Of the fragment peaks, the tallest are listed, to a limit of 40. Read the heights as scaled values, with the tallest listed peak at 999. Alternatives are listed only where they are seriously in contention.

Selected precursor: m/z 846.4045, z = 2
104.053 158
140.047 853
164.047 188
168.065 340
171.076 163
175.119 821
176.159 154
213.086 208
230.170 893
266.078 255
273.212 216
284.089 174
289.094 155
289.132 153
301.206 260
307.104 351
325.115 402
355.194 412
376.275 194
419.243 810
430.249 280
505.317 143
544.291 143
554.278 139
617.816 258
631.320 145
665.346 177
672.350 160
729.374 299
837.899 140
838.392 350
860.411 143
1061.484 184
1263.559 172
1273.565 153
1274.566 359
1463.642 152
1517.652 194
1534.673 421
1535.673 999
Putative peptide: [TMT6plex]-AENQGMSNPDIMR (prob. 99%)
Elemental formula: C65[13C]4H115N20[15N]O24S2; Mass error: -1.5 ppm; Bond coverage: 9 of 12; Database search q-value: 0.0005; Observed mass: 1690.794 Da
What each peak is: 175.119 y1, 419.243 y3, 631.320 y5, 301.206 b1, 430.249 b2, 544.291 b3, 672.350 b4, 729.374 b5, 860.411 b6, 1061.484 b8, 1273.565 b10, 289.132 y2-NH3, 273.212 a1, 104.053 imm. M, 230.170 cleaved tag

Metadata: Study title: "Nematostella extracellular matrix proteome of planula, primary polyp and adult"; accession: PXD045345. The specimen is from Nematostella vectensis. The study defines the extracellular matrix proteome (matrisome) of the sea anemone Nematostella vectensis and how it changes across life stages. Decellularized mesoglea from planula larvae (3 dpf), primary polyps (10 dpf) and adults was analysed in biological triplicates by TMT9plex quantitative proteomics with high pH fractionation. Cleavage enzyme: trypsin. The experiment used Q Exactive as its mass spectrometer.